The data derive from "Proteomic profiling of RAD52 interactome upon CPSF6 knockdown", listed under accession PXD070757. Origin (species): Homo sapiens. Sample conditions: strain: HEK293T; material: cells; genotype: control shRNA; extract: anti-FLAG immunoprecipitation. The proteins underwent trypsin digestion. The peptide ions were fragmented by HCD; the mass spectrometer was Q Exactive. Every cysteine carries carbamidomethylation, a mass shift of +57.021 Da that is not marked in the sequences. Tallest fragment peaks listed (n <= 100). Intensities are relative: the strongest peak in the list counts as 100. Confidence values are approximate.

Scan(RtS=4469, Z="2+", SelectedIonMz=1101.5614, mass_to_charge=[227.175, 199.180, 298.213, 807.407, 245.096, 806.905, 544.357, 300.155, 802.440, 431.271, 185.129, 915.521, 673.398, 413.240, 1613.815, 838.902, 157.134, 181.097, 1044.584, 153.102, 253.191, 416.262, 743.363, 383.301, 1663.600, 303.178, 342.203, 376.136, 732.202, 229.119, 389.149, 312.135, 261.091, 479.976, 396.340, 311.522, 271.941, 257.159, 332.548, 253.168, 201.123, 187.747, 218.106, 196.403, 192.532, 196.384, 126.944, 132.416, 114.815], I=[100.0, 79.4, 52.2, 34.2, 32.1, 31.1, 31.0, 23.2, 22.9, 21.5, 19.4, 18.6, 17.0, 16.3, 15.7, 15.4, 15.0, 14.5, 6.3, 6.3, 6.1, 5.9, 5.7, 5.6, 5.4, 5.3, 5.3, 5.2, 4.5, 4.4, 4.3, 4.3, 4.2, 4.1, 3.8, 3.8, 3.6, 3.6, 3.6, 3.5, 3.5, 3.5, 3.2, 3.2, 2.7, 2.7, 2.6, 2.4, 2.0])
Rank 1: LLALDPMM(ox)EQEIEEIRQK
Estimated confidence: tentative
Alternatives: LLALDPM(ox)MEQEIEEIRQK, tentative
Localization is not certain.
Source protein: Serine/threonine-protein kinase 4 (STK4, Q13043); Position in protein: 448-465; Species: Homo sapiens; Measured neutral mass: 2201.108 Da
Interpreted peaks for the first candidate: 227.175 (b(2)) | 199.180 (a(2)) | 298.213 (b(3)) | 807.407 (y(13)-CH4SO(2+)+i) | 806.905 (y(13)-CH4SO(2+)) | 544.357 (y(4)) | 300.155 (internal-ALD) | 802.440 (y(6)) | 431.271 (y(3)) | 185.129 (internal-LA) | 915.521 (y(7)) | 673.398 (y(5)) | 413.240 (internal-LALD) | 838.902 (y(13)(2+)) | 157.134 (internal-LA-CO) | 376.136 (internal-PMM(ox)) | 229.119 (internal-LD) | 257.159 (y(2)-H2O) | 201.123 (internal-LD-CO)